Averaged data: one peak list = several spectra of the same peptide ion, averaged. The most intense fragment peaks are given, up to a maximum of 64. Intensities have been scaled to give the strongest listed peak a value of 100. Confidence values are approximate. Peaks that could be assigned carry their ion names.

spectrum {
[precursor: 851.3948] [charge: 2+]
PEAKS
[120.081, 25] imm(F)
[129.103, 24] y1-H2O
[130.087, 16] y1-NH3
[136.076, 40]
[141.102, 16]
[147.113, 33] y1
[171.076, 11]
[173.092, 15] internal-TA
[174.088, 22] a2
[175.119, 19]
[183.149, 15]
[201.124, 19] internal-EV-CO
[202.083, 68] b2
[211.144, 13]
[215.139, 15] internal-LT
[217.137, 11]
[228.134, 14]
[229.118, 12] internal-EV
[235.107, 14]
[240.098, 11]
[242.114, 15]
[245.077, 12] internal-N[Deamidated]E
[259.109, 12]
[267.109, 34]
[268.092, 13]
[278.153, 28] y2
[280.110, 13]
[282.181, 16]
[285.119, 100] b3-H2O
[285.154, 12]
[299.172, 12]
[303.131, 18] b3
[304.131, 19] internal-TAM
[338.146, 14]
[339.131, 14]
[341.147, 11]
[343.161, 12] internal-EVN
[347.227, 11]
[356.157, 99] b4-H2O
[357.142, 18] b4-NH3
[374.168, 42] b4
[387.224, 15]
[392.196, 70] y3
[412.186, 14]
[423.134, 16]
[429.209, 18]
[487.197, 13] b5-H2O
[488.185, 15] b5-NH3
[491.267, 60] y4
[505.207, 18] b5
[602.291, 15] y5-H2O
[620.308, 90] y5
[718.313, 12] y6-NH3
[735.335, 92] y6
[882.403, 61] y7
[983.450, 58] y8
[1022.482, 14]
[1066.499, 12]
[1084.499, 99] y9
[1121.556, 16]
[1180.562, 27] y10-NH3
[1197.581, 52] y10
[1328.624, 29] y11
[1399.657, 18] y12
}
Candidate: NSTAMLTTFN[Deamidated]EVNMK (high, 99%)
Chemical formula: C71H116N18O26S2 | Theoretical neutral mass: 1700.7750 Da | Cleavages seen: 13 of 14 | Source protein: Dihydrolipoyllysine-residue succinyltransferase component of 2-oxoglutarate dehydrogenase complex (sucB, P0AFG6) | Residues: 197-211 | Protein's organism: Escherichia coli

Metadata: Taxon: Escherichia coli. Precursors were fragmented using HCD.